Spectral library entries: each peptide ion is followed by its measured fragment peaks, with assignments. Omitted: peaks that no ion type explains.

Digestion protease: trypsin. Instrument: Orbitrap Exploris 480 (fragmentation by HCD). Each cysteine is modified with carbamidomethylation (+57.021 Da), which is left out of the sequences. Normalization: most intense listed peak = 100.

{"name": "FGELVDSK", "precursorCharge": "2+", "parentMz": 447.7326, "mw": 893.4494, "peak_list": [[120.081, 100, "immonium F"], [129.102, 12, "y1-18"], [130.086, 2, "y1-17"], [147.113, 5, "y1"], [159.076, 1, "internal GE-28"], [177.102, 11, "a2"], [187.071, 4, "internal GE"], [205.097, 14, "b2"], [215.139, 2, "internal EL-28"], [216.134, 3, "y2-18"], [234.145, 22, "y2"], [243.134, 2, "internal EL"], [300.155, 9, "internal GEL"], [306.144, 1, "a3"], [328.186, 2, "internal LVD"], [331.161, 2, "y3-18"], [334.139, 6, "b3"], [349.171, 14, "y3"], [399.224, 2, "internal GELV"], [561.326, 9, "y5"], [672.355, 2, "y6-18"], [690.367, 7, "y6"], [729.379, 3, "y7-18"], [747.388, 28, "y7"]]}
Probability: 99%

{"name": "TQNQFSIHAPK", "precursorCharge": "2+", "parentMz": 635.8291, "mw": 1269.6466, "peak_list": [[110.071, 14, "immonium H"], [120.081, 7, "immonium F"], [129.102, 11, "y1-18"], [130.086, 4, "y1-17"], [147.112, 20, "y1"], [202.119, 13, "a2"], [209.103, 17, "internal HA"], [212.103, 11, "b2-18"], [213.087, 7, "b2-17"], [226.154, 13, "y2-18"], [230.113, 100, "b2"], [243.108, 18, "internal QN"], [244.165, 76, "y2"], [315.202, 38, "y3"], [326.146, 4, "b3-18"], [327.130, 4, "b3-17"], [338.182, 7, "internal SIH"], [344.156, 15, "b3"], [390.176, 4, "internal NQF"], [409.218, 15, "internal SIHA"], [452.261, 35, "y4"], [472.215, 8, "b4"], [477.210, 4, "internal NQFS"], [485.250, 5, "internal FSIH"], [521.277, 14, "y9^2"], [565.345, 10, "y5"], [576.299, 11, "y10-18^2"], [576.794, 19, "y10-17^2"], [585.306, 5, "y10^2"], [626.827, 7, "parent-18^2"], [627.321, 10, "parent-17^2"], [652.377, 36, "y6"], [799.452, 41, "y7"], [801.383, 4, "b7-18"], [910.481, 12, "y8-17"], [927.508, 20, "y8"], [938.448, 3, "b8-18"], [939.438, 3, "b8-17"], [956.455, 14, "b8"], [1010.472, 4, "b9-17"], [1024.522, 10, "y9-17"], [1027.496, 8, "b9"], [1041.546, 80, "y9"]]}
Probability: 99%

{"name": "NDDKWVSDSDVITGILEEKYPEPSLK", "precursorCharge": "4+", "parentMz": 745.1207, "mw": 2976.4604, "peak_list": [[129.102, 30, "y1-18"], [130.086, 6, "y1-17"], [136.075, 6, "immonium Y"], [147.112, 14, "y1"], [159.076, 4, "internal TG"], [159.091, 8, "immonium W"], [175.071, 6, "internal SD-28"], [185.055, 7, "internal SD-18"], [185.164, 9, "internal VI-28"], [187.107, 9, "internal VS"], [187.144, 8, "internal IT-28"], [202.082, 11, "a2"], [203.066, 22, "internal SD"], [213.159, 5, "internal VI"], [215.102, 5, "internal DV"], [215.139, 12, "internal IT"], [230.077, 22, "b2"], [240.134, 4, "internal EK-18"], [243.133, 7, "internal LE"], [244.129, 5, "internal DK"], [254.149, 9, "internal ITG-18"], [258.144, 4, "internal EK"], [260.196, 8, "y2"], [272.160, 21, "internal ITG"], [284.196, 5, "internal GIL"], [300.082, 5, "internal DSD-18"], [302.134, 7, "internal VSD"], [318.092, 8, "internal DSD"], [345.103, 7, "b3"], [372.175, 4, "internal LEE"], [385.243, 13, "internal ITGI"], [405.124, 20, "internal SDSD"], [444.280, 58, "y4"], [456.170, 5, "b4-17"], [473.197, 11, "b4"], [480.705, 6, "b8^2"], [545.792, 4, "y9^2"], [572.729, 7, "b10-18^2"], [581.734, 17, "b10^2"], [601.307, 6, "y10-18^2"], [610.311, 5, "y10^2"], [631.274, 6, "b11^2"], [641.267, 5, "b5-18"], [642.250, 5, "b5-17"], [659.276, 21, "b5"], [666.854, 26, "y11^2"], [670.376, 58, "y6"], [723.397, 8, "y12^2"], [730.351, 4, "a6"], [741.319, 8, "b6-17"], [751.907, 51, "y13^2"], [758.345, 40, "b6"], [793.425, 6, "y14-18^2"], [802.431, 100, "y14^2"], [815.428, 4, "y7-18"], [833.438, 44, "y7"], [845.376, 9, "b7"], [849.968, 4, "y15-18^2"], [850.467, 4, "y15-17^2"], [858.972, 71, "y15^2"], [908.507, 12, "y16^2"], [960.403, 10, "b8"], [961.534, 19, "y8"], [966.017, 8, "y17^2"], [1009.535, 8, "y18^2"], [1090.575, 24, "y9"], [1110.565, 5, "y20^2"], [1144.448, 8, "b10-18"], [1145.438, 9, "b10-17"], [1162.461, 58, "b10"], [1201.607, 5, "y10-18"], [1219.617, 28, "y10"], [1261.527, 19, "b11"], [1332.701, 29, "y11"], [1502.807, 9, "y13"], [1603.853, 8, "y14"]]}
Probability: 99%

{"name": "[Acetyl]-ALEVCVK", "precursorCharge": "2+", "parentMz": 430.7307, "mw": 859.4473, "peak_list": [[114.055, 20, "b1"], [129.102, 11, "y1-18"], [130.086, 9, "y1-17"], [133.043, 14, "immonium C(cam)"], [147.113, 18, "y1"], [201.123, 5, "internal EV-28"], [211.107, 2, "internal EV-18"], [215.139, 35, "internal LE-28"], [227.139, 23, "b2"], [228.171, 3, "y2-18"], [229.119, 3, "internal EV"], [232.111, 12, "internal VC-28"], [243.134, 32, "internal LE"], [246.181, 27, "y2"], [260.106, 30, "internal VC"], [342.203, 3, "internal LEV"], [356.181, 7, "b3"], [359.174, 6, "internal VCV"], [371.138, 16, "internal EVC-18"], [374.207, 3, "y6^2"], [388.201, 2, "y3-18"], [389.149, 20, "internal EVC"], [389.181, 4, "y3-17"], [406.211, 51, "y3"], [488.219, 2, "internal EVCV"], [502.232, 2, "internal LEVC"], [505.280, 100, "y4"], [616.311, 28, "y5-18"], [634.322, 100, "y5"], [747.405, 19, "y6"]]}
Probability: 99%

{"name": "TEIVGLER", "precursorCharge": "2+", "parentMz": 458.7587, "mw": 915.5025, "peak_list": [[112.087, 1, "immonium R-17"], [143.117, 2, "internal GL-28"], [158.092, 2, "y1-17"], [171.112, 2, "internal GL"], [175.118, 19, "y1"], [185.164, 9, "internal IV-28"], [203.102, 80, "a2"], [213.086, 3, "b2-18"], [213.159, 4, "internal IV"], [215.138, 4, "internal EI-28"], [231.097, 100, "b2"], [243.133, 2, "internal EI"], [270.181, 4, "internal IVG"], [287.135, 6, "y2-17"], [287.170, 2, "y5^2"], [300.155, 1, "internal GLE"], [304.161, 3, "y2"], [326.170, 3, "b3-18"], [344.181, 13, "b3"], [399.222, 1, "internal EIVG"], [400.218, 2, "y3-17"], [417.245, 4, "y3"], [474.266, 69, "y4"], [556.307, 3, "y5-17"], [573.334, 92, "y5"], [669.391, 2, "y6-17"], [686.418, 96, "y6"], [797.450, 3, "y7-18"], [815.460, 8, "y7"]]}
Probability: 99%